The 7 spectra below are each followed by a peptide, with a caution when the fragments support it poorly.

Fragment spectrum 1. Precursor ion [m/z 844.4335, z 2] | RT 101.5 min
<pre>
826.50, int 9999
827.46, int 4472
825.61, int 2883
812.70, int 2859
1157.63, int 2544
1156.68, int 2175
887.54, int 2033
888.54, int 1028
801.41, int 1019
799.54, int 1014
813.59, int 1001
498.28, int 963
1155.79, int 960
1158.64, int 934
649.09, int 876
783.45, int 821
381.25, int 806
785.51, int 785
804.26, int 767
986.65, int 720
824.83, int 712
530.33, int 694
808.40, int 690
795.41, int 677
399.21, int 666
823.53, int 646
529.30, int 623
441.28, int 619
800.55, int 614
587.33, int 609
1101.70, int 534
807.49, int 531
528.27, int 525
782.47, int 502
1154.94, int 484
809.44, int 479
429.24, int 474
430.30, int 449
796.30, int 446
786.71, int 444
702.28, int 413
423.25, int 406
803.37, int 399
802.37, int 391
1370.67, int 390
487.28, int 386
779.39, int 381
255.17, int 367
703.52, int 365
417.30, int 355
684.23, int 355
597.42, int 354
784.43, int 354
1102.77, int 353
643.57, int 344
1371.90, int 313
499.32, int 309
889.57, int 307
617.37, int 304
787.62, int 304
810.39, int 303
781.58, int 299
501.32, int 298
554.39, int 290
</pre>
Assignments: 417.30 -> y4, 530.33 -> y5, 643.57 -> y6, 887.54 -> y8, 986.65 -> y9, 1101.70 -> y10, 587.33 -> b5, 702.28 -> b6, 801.41 -> b7, 1370.67 -> b12, 399.21 -> y4-H2O, 684.23 -> b6-H2O, 783.45 -> b7-H2O, 802.37 -> b7 iso1, 888.54 -> y8 iso1, 1102.77 -> y10 iso1
Potential peptides: {"[Formyl]-VKDTDDVPM[Oxidation]ILVGNK": 0.30}

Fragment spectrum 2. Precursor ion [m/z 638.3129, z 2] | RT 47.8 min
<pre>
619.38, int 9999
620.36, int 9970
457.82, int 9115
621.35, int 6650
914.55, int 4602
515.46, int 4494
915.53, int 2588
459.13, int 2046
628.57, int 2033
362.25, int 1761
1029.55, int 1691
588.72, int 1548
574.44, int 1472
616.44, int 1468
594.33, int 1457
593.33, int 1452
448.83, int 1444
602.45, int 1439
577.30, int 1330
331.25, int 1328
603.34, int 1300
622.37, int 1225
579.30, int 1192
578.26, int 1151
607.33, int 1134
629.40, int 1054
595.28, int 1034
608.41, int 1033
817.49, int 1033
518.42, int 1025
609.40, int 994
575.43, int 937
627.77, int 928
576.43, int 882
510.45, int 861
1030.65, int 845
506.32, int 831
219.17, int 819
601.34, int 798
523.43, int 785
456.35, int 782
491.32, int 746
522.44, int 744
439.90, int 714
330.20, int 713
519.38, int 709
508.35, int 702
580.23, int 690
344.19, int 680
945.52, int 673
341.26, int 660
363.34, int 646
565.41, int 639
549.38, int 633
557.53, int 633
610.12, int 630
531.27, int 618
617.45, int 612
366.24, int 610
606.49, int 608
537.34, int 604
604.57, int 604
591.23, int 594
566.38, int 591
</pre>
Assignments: 331.25 -> y3, 574.44 -> y5, 817.49 -> y7, 914.55 -> y8, 457.82 -> y8^2, 1029.55 -> y9, 515.46 -> y9^2, 362.25 -> b3, 945.52 -> b8, 344.19 -> b3-H2O, 219.17 -> a2, 915.53 -> y8 iso1, 1030.65 -> y9 iso1
Potential peptides: {"VFDPQN[Deamidated]DKPSK": 0.98}
Chemical formula: C56H86N14O20 | Mass error: -2.4 ppm | From protein: Actin-related protein 2/3 complex subunit 3 (ARPC3, O15145) | Residues: 148-158 | Organism: Homo sapiens | Order taken from the database: V1-F2, Q5-N6, D7-K8, P9-K11

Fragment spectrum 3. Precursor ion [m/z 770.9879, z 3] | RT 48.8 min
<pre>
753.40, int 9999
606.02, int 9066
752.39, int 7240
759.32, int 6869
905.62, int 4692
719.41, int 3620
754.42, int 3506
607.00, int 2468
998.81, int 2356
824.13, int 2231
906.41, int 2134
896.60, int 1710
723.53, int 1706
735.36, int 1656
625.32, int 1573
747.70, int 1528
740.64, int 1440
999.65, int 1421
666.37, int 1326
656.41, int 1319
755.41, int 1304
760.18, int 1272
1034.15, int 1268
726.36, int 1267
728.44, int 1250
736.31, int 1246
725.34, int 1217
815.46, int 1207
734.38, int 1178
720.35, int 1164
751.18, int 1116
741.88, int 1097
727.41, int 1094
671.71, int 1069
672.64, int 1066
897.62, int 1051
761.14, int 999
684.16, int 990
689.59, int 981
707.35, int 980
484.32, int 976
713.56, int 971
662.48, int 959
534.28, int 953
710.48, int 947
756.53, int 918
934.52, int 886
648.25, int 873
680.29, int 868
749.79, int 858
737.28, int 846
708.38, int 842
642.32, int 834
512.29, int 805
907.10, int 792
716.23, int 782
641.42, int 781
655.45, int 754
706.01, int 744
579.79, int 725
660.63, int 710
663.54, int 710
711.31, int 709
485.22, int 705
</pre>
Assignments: 534.28 -> y6, 662.48 -> y7, 719.41 -> y8, 934.52 -> y10, 752.39 -> y15^2, 824.13 -> y16^2, 905.62 -> y17^2, 1034.15 -> y20^2, 689.59 -> b12^2 or y20^3, 720.35 -> y8 iso1
Potential peptides: {"EDAGEYE[Methyl]C[Carbamidomethyl]HASNSQGQASASAK": 0.30}

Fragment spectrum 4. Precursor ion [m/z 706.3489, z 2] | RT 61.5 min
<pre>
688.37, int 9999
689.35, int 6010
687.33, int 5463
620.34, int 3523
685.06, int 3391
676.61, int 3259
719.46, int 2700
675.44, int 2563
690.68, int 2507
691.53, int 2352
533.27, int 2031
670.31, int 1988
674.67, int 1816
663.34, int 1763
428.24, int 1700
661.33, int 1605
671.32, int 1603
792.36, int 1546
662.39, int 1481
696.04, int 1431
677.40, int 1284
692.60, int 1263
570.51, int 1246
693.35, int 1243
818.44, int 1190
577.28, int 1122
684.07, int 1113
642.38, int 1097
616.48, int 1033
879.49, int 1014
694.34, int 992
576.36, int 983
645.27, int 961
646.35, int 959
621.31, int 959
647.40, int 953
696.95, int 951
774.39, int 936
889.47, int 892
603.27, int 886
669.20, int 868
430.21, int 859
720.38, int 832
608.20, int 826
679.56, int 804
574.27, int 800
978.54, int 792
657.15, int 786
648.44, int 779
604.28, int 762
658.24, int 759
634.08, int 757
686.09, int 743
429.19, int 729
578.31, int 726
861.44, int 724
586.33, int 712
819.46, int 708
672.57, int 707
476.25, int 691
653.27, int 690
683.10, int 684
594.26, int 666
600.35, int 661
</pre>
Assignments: 476.25 -> y4, 533.27 -> y5, 620.34 -> y6, 719.46 -> y7, 818.44 -> y8, 889.47 -> y9, 594.26 -> b7, 792.36 -> b9, 879.49 -> b10, 603.27 -> y6-NH3, 774.39 -> b9-H2O, 861.44 -> b10-H2O, 621.31 -> y6 iso1, 720.38 -> y7 iso1, 819.46 -> y8 iso1
Potential peptides: {"GFSSGSAVVSGGSR[Deamidated]R": 0.85}
Chemical formula: C57H94N20O22 | Mass error: -1.4 ppm | From protein: Keratin, type II cytoskeletal 2 epidermal (KRT2, P35908) | Residues: 21-35 | Organism: Homo sapiens | Order taken from the database: G1-S6, G12-R15

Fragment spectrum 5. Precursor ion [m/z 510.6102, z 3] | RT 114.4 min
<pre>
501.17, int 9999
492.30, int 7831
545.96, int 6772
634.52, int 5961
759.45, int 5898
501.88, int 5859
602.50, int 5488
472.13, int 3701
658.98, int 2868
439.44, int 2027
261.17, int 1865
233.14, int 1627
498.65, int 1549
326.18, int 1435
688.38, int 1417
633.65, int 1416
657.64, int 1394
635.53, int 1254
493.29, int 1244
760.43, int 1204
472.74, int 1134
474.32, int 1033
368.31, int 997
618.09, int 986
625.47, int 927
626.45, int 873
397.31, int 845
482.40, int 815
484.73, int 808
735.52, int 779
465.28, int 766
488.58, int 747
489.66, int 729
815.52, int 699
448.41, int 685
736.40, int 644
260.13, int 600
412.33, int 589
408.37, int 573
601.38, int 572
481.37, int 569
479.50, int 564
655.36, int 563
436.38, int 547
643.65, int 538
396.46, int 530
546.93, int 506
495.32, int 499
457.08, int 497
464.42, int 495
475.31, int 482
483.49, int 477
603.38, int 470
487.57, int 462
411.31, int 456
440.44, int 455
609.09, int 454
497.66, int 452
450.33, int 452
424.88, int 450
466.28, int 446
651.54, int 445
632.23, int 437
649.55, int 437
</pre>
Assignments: nothing assigned
Potential peptides: no reliable match

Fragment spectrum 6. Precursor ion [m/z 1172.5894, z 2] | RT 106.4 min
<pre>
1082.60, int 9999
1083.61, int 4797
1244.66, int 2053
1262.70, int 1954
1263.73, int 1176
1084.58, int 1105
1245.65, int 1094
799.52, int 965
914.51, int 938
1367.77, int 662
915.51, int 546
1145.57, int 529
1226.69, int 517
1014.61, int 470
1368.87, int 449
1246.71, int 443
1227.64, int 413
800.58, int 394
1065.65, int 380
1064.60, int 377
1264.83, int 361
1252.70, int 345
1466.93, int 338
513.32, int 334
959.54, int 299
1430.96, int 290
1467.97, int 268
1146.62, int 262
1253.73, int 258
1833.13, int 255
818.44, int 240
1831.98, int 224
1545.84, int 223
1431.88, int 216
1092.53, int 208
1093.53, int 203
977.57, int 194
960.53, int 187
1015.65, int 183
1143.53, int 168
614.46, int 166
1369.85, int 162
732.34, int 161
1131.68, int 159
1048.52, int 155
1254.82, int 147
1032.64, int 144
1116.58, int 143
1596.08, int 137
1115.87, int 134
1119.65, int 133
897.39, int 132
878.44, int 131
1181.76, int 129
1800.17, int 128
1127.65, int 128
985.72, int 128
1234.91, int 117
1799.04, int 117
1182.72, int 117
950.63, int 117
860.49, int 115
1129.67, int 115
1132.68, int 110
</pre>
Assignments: 513.32 -> y4, 614.46 -> y5, 799.52 -> y7, 914.51 -> y8, 1082.60 -> y10, 1252.70 -> y12, 1367.77 -> y13, 1466.93 -> y14, 977.57 -> b9, 1092.53 -> b10, 1262.70 -> b12, 1430.96 -> b14, 1545.84 -> b15, 1831.98 -> b18, 1065.65 -> y10-NH3, 860.49 -> b8-H2O, 959.54 -> b9-H2O, 1145.57 -> b11-H2O, 1244.66 -> b12-H2O, 800.58 -> y7 iso1, 915.51 -> y8 iso1, 1083.61 -> y10 iso1, 1253.73 -> y12 iso1, 1263.73 -> b12 iso1, 1368.87 -> y13 iso1, 1431.88 -> b14 iso1, 1467.97 -> y14 iso1, 1833.13 -> b18 iso1
Potential peptides: {"TETITGFQVDAVPAN[Deamidated]GQTPIQR": 0.98}
Chemical formula: C101H162N28O36 | Mass error: -2.7 ppm | From protein: Fibronectin (FN1, P02751) | Residues: 1929-1950 | Organism: Homo sapiens | Order taken from the database: T1-Q8, A11-V12, P13-A14, G16-Q17, P19-R22

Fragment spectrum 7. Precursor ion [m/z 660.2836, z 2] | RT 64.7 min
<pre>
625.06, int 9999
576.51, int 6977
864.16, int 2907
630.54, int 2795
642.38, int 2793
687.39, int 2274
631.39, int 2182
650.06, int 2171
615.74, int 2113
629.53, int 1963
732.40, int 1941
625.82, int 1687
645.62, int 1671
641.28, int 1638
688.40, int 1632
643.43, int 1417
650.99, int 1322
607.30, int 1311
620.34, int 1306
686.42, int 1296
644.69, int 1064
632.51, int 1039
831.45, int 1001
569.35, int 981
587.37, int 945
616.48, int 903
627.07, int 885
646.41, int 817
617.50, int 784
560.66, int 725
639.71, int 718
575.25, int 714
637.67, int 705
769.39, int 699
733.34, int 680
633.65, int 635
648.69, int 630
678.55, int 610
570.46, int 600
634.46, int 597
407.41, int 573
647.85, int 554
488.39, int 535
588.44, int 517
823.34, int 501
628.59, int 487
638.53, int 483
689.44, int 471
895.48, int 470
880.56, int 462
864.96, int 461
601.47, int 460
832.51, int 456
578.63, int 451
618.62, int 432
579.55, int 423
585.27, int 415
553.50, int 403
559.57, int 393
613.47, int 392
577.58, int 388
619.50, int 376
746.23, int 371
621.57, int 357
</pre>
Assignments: 569.35 -> y4, 732.40 -> y5, 831.45 -> y6, 488.39 -> b5, 587.37 -> b6, 895.48 -> b8-H2O, 733.34 -> y5 iso1, 832.51 -> y6 iso1
Potential peptides: {"AEDTAVYYC[Carbamidomethyl]AR picked at isotope +1": 0.45, "AEDTAVYYC[Carbamidomethyl]AR[Deamidated]": 0.40}
Either deamidation, or the instrument picked a heavier isotope.

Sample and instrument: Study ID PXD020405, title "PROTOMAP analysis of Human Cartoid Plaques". The sample was prepared from Homo sapiens. The study compares the proteome of ruptured (ulcerated) regions of human carotid atherosclerotic plaques with stable plaque tissue from the same specimens, using the PROTOMAP approach. Enzymatic digestion was performed using trypsin. Precursor fragmentation: CID. Fragment m/z values are accurate only to about 0.5.